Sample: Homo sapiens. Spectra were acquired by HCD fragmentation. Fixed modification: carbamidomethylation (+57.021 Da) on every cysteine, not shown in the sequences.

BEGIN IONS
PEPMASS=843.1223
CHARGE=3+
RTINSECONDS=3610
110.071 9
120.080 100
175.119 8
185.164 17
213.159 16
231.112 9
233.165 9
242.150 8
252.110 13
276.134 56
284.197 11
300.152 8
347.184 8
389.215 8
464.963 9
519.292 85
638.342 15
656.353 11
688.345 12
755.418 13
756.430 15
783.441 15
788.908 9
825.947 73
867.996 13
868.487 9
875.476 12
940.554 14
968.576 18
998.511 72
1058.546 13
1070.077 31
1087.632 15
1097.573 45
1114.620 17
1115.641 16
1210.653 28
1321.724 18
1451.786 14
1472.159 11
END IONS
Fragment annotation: y4 at 519.292; y5 at 656.353; y6 at 755.418; y9 at 998.511; y10 at 1097.573; y11 at 1210.653; y13 at 1451.786; y16²⁺ at 867.996; y20²⁺ at 1070.077; b3 at 276.134; b4 at 389.215; b11-H2O at 1058.546; int LV-CO at 185.164; int LV at 213.159; int LQ at 242.150; int GLI at 284.197; int EGL at 300.152; imm(H) at 110.071; imm(F) at 120.080
Call: GAFLSTSEGLILQLVGDAVHPQFK (90%)
Modified residues: none; Calculated mass: 2526.3482 Da; Mass error: -1.2 ppm; Matched intensity: 63%; Bond coverage: 10 of 23; From protein: Isochorismatase domain-containing protein 2 (ISOC2, Q96AB3); Residues: 155-178; Taxon: Homo sapiens; Residues the ladder does not order: G1-F3, S5-E8, G9-I11, L12-Q13, G16-A18, P21-K24